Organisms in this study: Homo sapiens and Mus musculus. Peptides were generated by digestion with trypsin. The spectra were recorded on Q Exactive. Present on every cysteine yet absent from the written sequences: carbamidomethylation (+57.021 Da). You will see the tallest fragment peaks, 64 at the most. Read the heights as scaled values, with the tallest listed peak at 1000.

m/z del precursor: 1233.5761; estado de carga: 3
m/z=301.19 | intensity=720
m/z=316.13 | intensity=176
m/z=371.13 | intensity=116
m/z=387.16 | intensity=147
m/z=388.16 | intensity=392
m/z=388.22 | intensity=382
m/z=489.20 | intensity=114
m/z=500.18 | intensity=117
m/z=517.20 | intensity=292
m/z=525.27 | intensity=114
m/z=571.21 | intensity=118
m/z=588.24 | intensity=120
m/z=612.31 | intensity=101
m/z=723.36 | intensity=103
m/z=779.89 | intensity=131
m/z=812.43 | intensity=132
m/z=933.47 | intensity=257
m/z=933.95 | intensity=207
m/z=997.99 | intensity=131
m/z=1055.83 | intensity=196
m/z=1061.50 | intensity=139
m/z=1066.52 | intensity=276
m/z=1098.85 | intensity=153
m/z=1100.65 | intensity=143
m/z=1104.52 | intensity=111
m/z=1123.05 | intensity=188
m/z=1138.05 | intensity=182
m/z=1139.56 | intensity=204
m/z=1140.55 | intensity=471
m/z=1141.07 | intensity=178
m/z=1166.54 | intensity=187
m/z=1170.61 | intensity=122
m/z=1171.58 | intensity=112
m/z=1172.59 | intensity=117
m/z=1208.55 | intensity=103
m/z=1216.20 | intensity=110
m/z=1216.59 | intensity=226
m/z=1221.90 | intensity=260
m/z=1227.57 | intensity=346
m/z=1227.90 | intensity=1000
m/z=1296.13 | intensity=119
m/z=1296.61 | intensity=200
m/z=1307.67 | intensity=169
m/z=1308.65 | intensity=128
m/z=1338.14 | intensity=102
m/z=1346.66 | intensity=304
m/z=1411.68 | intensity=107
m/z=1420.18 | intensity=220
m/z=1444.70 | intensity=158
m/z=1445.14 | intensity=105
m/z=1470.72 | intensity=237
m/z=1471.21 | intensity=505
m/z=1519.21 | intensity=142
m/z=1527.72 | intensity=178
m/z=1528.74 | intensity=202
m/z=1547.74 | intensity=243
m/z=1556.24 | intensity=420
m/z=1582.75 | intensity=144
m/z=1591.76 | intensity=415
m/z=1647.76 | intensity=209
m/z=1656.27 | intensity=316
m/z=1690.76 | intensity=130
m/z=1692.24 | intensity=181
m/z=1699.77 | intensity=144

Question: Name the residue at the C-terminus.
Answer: K, lysine.

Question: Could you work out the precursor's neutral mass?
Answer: 3697.706 Da, found by subtracting 1.00728 from the m/z and multiplying the difference by 3.

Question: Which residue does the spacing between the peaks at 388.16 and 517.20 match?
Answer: A residue mass of 129.04, that of glutamate (E), matches the observed gap of 129.04.

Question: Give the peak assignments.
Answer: y3 301.19; y4 388.22; y5 525.27; y6 612.31; y8 812.43; y11 1170.61; y12 1307.67; y14^2+ 779.89; y17^2+ 933.47; y18^2+ 997.99; y19^2+ 1066.52; y20^2+ 1123.05; y21^2+ 1172.59; y23^2+ 1296.13; y24^2+ 1346.66; y25^2+ 1420.18; y26^2+ 1470.72; y27^2+ 1527.72; y28^2+ 1556.24; y29^2+ 1591.76; y30^3+ 1104.52; y31^3+ 1166.54; b3 388.16; b4 517.20; b5 588.24; b30^2+ 1699.77; y24-NH3^2+ 1338.14; y25-NH3^2+ 1411.68; y27-NH3^2+ 1519.21; y28-NH3^2+ 1547.74; y29-H2O^2+ 1582.75; b3-NH3 371.13; b4-NH3 500.18; b5-NH3 571.21; b30-H2O^2+ 1690.76; a4 489.20; precursor-H2O^3+ 1227.57; precursor-NH3^3+ 1227.90; internal WE 316.13; internal WEA 387.16; y26^2+ M+1 1471.21

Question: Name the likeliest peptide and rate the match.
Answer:
- SNWEAGNTFTCSVLHEGLHNHHTEKSLSHSPGK: very strong, 99%